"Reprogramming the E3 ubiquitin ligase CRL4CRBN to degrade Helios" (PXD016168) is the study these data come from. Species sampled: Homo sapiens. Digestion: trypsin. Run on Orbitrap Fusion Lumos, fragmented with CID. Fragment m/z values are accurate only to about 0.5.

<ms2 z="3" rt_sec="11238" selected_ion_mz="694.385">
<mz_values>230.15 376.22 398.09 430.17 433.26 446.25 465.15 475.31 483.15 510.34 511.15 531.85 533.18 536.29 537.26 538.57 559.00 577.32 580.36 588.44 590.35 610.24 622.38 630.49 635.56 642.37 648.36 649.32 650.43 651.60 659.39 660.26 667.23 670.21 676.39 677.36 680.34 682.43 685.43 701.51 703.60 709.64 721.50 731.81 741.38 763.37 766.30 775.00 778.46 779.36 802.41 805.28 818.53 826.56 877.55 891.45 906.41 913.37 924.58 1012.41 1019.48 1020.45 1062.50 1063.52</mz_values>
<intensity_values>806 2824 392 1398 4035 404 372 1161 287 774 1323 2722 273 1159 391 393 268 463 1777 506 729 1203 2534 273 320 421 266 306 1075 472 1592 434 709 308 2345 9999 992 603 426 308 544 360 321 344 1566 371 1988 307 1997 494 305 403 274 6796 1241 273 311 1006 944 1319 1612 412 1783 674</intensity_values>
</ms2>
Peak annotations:
446.25	y4
483.15	y8++
531.85	y9++
533.18	y5
577.32	b3
676.39	b4
680.34	y6
701.51	b10++
703.60	y12++
763.37	b5
775.00	b11++
818.53	b12++
891.45	b6
1019.48	b7
1020.45	b7 iso1
1062.50	y9
1063.52	y9 iso1
Peptide: [TMT6plex]-IAYVSQQPWVFSGTLR
Probability: 99%
Modified residues: a TMT 6/10/11-plex tag on the N-terminus; Chemical formula: C95[13C]4H150N23[15N]O25; Intensity explained: 19%; Taxon: Homo sapiens